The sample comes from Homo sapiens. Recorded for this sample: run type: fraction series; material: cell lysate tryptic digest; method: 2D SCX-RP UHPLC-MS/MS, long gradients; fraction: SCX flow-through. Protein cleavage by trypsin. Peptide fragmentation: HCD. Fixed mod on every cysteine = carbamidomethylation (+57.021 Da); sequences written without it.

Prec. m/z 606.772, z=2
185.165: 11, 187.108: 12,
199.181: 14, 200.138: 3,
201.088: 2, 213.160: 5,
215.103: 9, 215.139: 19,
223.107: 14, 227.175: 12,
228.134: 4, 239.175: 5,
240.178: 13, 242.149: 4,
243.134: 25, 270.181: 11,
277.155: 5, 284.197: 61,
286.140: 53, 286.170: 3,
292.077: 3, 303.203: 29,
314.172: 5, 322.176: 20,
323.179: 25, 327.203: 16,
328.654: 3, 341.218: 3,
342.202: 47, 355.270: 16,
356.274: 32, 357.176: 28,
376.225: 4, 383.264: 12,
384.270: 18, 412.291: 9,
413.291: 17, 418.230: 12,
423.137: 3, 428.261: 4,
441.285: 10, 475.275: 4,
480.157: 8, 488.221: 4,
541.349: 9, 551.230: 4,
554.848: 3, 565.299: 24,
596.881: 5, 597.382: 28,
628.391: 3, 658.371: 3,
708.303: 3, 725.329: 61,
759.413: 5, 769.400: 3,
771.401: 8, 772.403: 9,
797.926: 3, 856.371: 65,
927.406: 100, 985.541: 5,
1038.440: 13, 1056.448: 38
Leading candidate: (carb)-LEAMCFDGVK - secure
Modifications: carbamylation on the N-terminus; Elemental formula: C51H81N13O17S2; Explained intensity: 44%; Protein: Eukaryotic translation initiation factor 1A, X-chromosomal (EIF1AX, P47813); Position in protein: 47-56; Protein's organism: Homo sapiens; Observed mass: 1211.529 Da; Stretches of unproven order: G8-K10
Fragment matches:
EA internal 201.088
b2 286.140
MC internal 292.077
y3 303.203
b3 357.176
y4 418.230
CFD internal 423.137
CFDG internal 480.157
b4 488.221
y5 565.299
y6-NH3 708.303
y6 725.329
y7 856.371
y8 927.406
y9-H2O 1038.440
y9 1056.448